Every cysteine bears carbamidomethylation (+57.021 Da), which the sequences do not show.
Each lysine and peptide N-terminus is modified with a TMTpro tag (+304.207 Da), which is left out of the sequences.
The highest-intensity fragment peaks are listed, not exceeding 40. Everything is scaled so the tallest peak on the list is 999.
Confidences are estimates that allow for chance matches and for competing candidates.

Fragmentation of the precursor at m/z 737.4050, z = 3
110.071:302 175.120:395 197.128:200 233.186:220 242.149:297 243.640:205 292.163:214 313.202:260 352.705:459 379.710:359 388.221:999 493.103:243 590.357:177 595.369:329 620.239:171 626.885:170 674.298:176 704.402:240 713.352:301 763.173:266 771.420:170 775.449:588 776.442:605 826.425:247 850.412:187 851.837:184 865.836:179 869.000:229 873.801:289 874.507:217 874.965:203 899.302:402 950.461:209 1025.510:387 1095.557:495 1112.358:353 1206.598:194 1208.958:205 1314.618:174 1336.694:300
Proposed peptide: RQ(+0.98)NAVLQAAQDDLGHLR
Chance of being right: 40%
Close rivals: RQN(+0.98)AVLQAAQDDLGHLR [30%]; R(+0.98)QNAVLQAAQDDLGHLR [20%]
The fragments leave the site open.
Source protein: Rab GTPase-binding effector protein 1 (RABEP1, Q15276)
Taxon: Homo sapiens
What each peak is for the first candidate: imm(H) (110.071) | y1 (175.120) | LQ internal (242.149) | b3++ (352.705) | b4-NH3++ (379.710) | b4++ (388.221) | b2 (590.357) | y5 (595.369) | b3 (704.402) | b4 (775.449) | b5 (874.507) | y10 (1095.557) | y11-NH3 (1206.598) | y12 (1336.694)

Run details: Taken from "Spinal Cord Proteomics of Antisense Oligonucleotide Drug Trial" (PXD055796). Organism: Homo sapiens. Conditions of this sample: run type: fraction series; material: spinal cord tissue; extract: high-pH reversed-phase peptide fraction; fraction: 60. The digestion used trypsin. Spectra were recorded on Orbitrap Astral using HCD fragmentation.